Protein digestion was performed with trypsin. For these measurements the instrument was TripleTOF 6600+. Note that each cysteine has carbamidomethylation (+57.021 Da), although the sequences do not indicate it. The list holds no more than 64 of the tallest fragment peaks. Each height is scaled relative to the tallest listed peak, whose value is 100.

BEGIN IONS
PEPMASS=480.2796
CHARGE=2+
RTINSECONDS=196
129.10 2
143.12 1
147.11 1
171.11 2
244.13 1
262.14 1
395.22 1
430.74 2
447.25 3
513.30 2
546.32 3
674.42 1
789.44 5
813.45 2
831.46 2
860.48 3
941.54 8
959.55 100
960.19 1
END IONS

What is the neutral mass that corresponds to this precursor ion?
958.545 Da, i.e. (m/z − 1.00728) × 2.

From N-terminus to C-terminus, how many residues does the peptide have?
Peptide length = 9 residues.

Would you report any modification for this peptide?
No modification to report.

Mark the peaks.
* 147.11 = y1 +K
* 262.14 = y2 +D
* 447.25 = y4 +GK
* 546.32 = y5 +V
* 674.42 = y6 +K
* 789.44 = y7 +D
* 395.22 = y7++
* 860.48 = y8 +A
* 430.74 = y8++
* 171.11 = b2 +VA
* 513.30 = b5 +DKV
* 813.45 = b8 +GKD
* 129.10 = y1-H2O
* 244.13 = y2-H2O
* 143.12 = a2
* 959.55 = precursor

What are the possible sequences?
- VADKVGKDK (very strong, 99%)